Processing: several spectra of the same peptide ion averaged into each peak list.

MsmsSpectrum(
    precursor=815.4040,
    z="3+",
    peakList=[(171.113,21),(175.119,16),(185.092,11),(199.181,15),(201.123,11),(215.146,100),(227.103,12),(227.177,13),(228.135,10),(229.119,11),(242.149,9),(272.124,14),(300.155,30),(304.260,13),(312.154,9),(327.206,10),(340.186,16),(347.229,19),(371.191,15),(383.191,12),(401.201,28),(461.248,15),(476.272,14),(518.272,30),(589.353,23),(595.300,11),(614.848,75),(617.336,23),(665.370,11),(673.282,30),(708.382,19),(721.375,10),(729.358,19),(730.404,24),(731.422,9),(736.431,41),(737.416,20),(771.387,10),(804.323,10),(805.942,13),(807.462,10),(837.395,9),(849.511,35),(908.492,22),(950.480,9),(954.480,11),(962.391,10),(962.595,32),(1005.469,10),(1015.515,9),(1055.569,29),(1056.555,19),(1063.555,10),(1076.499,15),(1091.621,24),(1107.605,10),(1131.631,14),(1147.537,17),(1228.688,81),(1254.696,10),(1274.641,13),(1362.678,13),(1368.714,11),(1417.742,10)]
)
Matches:
1. MSDPELMTGLN(deam)YELLFLESLK	99%
Mods: deamidation on N11
Matched intensity: 21%
Organism: Escherichia coli
Annotated peaks: 736.431 y6, 849.511 y7, 962.595 y8, 673.282 b6, 1091.621 y9, 589.353 y5, 347.229 y3, 340.186 internal-PEL, 476.272 y4, 962.391 b9, 804.323 b7, 1254.696 y10

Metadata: The biological source of the sample is Escherichia coli. The fragments were produced by HCD.